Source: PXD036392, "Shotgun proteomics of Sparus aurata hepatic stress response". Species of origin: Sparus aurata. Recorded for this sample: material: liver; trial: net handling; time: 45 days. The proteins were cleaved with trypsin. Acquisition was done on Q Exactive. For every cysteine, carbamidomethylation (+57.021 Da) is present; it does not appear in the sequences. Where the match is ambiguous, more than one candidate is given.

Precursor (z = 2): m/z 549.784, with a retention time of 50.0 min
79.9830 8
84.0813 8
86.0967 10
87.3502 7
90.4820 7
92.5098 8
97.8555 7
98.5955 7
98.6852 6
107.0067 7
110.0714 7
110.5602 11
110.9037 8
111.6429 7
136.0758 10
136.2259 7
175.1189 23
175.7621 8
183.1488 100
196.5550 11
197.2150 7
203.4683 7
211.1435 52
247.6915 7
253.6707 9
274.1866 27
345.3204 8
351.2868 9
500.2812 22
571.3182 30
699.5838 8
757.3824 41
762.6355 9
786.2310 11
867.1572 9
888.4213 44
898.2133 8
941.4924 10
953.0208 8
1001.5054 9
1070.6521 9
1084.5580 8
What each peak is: 86.0967 = imm. L/I | 175.1189 = y1 | 183.1488 = a2 | 211.1435 = b2 | 274.1866 = y2 | 500.2812 = y4 | 571.3182 = y5 | 757.3824 = y7 | 888.4213 = y8 | 1001.5054 = y9
Proposed sequence: PLMGEAPEVR
Confidence: 0.99
Competing matches: none
Elemental formula: C47H79N13O15S
Monoisotopic mass: 1097.5539 Da
Intensity explained: 58%
Cleavages seen: 7 of 9
Protein: Sarcosine dehydrogenase, mitochondrial (SARDH, A0A671WXX2)
Taxon: Sparus aurata
Observed mass: 1097.553 Da
Order not shown by the fragments: G4-E5, P7-E8